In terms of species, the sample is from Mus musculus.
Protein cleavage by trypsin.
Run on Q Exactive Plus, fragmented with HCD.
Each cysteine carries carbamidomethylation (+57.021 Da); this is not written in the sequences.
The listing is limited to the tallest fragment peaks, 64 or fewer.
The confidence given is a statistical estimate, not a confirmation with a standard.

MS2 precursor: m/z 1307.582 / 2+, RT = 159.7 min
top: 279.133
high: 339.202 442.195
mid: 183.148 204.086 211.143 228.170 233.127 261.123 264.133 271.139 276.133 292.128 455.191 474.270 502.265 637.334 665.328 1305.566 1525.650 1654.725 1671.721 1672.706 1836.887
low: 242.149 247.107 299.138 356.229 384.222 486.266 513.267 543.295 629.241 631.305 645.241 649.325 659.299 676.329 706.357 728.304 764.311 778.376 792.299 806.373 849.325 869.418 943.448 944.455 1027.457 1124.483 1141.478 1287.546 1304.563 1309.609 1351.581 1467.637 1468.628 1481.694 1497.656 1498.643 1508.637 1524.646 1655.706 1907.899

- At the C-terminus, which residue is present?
  Y, tyrosine.

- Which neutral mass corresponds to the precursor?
  2613.149 Da, obtained as 2 × (m/z − 1.00728).

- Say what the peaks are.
  y2 +PY: 279.133
y3 +Y: 442.195
y7: 943.448
b3 +VGN: 271.139
b4 +I: 384.222
b5 +E: 513.267
b6 +Y: 676.329
b9 +FGM(ox): 1027.457
b11 +GG: 1141.478
b12 +Y: 1304.563
b13 +Y: 1467.637
b14 +G: 1524.646
b15 +F: 1671.721
y2-H2O: 261.123
b6-NH3: 659.299
b7-NH3: 806.373
b11-NH3: 1124.483
b12-NH3: 1287.546
a4: 356.229
PLQ internal: 339.202
QYY internal: 455.191
PLQY internal: 502.265
PLQYY internal: 665.328
y7 isotope: 944.455
b12 isotope: 1305.566

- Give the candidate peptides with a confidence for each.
  1. VGNIEYFGM(ox)GGYYGFPLQYYPY [0.99]

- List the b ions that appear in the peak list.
  b3, b4, b5, b6, b9, b11, b12, b13, b14 and b15.

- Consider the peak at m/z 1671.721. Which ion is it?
  The signal at m/z 1671.721 corresponds to b15, namely the first 15 residues (VGNIEYFGMGGYYGF), charge 1+.